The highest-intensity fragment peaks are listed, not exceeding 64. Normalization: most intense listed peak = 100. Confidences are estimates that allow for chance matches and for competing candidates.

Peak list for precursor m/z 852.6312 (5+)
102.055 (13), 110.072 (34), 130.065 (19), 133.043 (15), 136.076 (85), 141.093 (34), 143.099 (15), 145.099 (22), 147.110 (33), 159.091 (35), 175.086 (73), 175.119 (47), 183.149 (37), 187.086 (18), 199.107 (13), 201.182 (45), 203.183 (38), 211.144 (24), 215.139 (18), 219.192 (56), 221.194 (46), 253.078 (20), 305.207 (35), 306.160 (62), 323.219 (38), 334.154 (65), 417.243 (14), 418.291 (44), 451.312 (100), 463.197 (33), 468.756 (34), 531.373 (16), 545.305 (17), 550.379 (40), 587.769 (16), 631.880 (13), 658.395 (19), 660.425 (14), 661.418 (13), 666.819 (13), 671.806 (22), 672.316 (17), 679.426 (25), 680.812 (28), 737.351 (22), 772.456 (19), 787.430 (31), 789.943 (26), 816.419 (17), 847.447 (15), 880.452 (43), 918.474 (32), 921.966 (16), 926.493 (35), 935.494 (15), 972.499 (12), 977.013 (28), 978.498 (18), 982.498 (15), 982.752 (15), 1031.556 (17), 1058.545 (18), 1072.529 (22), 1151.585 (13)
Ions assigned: 175.119 y1 +R, 417.243 y3 +LE, 545.305 y4 +Q, 658.395 y5 +L, 787.430 y6 +E, 918.474 y7 +M, 1031.556 y8 +L, 789.943 y10++ +K[iTRAQ8plex]D, 847.447 y11++ +D, 926.493 y13++ +GT, 977.013 y14++ +T, 1058.545 y15++ +Y, 1151.585 y17++ +GE, 816.419 b11++, 880.452 b12++ +Q, 1072.529 b16++, 661.418 internal-K[iTRAQ8plex]DL, 102.055 imm E, 110.072 imm H, 136.076 imm Y, 159.091 imm W
Leading candidate: [iTRAQ8plex]-FWEIISDEHGIQPTGEYTGTDK[iTRAQ8plex]DLMELQLER
Match probability: 99%
Not ruled out: none
Theoretical neutral mass: 4258.1354 Da | Precursor mass error: -3.7 ppm | Explained intensity: 31% | Bonds covered: 15 of 30 | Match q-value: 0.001 | Order taken from the database: F1-I11, P13-T14, G15-E16, G19-T20, K22-D23, L29-E30

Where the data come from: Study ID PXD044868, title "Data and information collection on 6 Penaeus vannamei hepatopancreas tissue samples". The origin of the sample is Penaeus vannamei. Sample conditions: material: hepatopancreas; treatment: white spot syndrome virus infection; time: 12 h post infection. Protease: trypsin. Spectra were acquired on Q Exactive HF.